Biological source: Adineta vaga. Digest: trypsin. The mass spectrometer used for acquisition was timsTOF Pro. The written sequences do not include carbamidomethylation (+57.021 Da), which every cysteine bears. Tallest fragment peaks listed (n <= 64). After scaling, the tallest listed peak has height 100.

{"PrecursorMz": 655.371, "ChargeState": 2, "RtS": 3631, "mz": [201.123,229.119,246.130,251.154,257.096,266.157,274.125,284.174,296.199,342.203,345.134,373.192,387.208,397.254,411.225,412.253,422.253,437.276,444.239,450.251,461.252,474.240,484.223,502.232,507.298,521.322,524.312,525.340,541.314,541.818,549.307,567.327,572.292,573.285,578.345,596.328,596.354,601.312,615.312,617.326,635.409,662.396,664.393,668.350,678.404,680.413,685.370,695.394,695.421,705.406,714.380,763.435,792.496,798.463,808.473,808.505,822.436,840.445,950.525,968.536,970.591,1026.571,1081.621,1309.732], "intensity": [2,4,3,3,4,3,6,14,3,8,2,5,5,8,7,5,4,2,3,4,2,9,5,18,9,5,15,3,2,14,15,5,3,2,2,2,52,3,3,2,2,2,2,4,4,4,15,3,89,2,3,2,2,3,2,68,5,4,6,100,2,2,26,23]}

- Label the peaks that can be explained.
  201.123 a2 | 229.119 b2 | 246.130 int. IC-CO | 274.125 int. IC | 284.174 y2 | 342.203 b3 | 373.192 int. CIV | 387.208 int. LIC | 397.254 y3 | 412.253 int. IVAQ | 474.240 a4 | 484.223 b4-H2O | 502.232 b4 | 541.314 y9^2 | 596.354 y5 | 615.312 b5 | 678.404 y6-NH3 | 695.421 y6 | 714.380 b6 | 808.505 y7 | 968.536 y8 | 1026.571 b9 | 1081.621 y9 | 1309.732 precursor

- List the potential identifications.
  {"DLICIVAQIHK": "confident"}

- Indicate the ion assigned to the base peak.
  m/z 968.536 corresponds to y8, i.e. the last 8 residues (CIVAQIHK), charge 1+.

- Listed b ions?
  b2, b3, b4, b5, b6 and b9.

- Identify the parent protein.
  Mediator of DNA damage checkpoint protein 1 (IZO911_LOCUS5932, A0A818W2R9, Adineta steineri), residues 1082 to 1092; number of other genes with the same peptide: 5.

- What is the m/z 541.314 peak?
  Ion: y9^2. m/z: 541.314. Corresponds to the last 9 residues (ICIVAQIHK), charge 2+.